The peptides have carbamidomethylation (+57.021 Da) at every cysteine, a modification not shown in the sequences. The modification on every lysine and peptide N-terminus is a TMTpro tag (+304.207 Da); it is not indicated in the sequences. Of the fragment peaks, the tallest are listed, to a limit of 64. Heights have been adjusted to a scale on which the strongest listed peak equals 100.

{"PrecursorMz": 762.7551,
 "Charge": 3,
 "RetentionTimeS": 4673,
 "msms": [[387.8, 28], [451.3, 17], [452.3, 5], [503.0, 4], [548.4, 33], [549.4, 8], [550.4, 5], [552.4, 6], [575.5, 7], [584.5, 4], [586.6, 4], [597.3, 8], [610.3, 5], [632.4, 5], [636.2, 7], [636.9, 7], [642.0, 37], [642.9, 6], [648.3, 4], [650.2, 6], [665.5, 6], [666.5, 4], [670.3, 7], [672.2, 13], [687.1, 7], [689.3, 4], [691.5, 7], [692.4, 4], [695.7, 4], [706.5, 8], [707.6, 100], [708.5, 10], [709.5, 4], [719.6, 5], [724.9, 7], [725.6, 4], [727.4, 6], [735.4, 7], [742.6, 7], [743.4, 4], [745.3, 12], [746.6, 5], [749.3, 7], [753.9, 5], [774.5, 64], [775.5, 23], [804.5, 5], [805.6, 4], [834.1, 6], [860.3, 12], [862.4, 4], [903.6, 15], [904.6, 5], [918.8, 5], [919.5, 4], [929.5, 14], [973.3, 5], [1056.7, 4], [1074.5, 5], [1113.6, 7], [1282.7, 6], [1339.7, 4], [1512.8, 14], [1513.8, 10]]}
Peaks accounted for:
y1	451.3
y2	548.4
y4	774.5
y4(2+)	387.8
b4	691.5
b5	804.5
b6	903.6
b8(2+)	584.5
b10(2+)	707.6
b11	1512.8
y8(2+) or b9(2+)	642.0
y1 M+1	452.3
y2 M+1	549.4
y4 M+1	775.5
b6 M+1	904.6
b11 M+1	1513.8
Proposed sequence: GIN[Deamidated]TLVTYDMVPEPK (95%)
Molecular formula: C91[13C]14H170N18[15N]4O31S
Bond coverage: 8 of 14
Source protein: Cytochrome c oxidase subunit 5A, mitochondrial (COX5A, P20674)
Position in protein: 73-87
Protein's organism: Homo sapiens

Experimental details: Material from Homo sapiens was analysed. Sample conditions: material: retina (macular punch inferior to fovea); mixed in multiplex: post-mortem interval 12 h and 18 h, 7 donors; fraction: high pH fraction 26% acetonitrile. Protease: trypsin. MS instrument: Orbitrap Eclipse | fragmentation: CID. The fragment scans are low resolution (about ±0.5 m/z).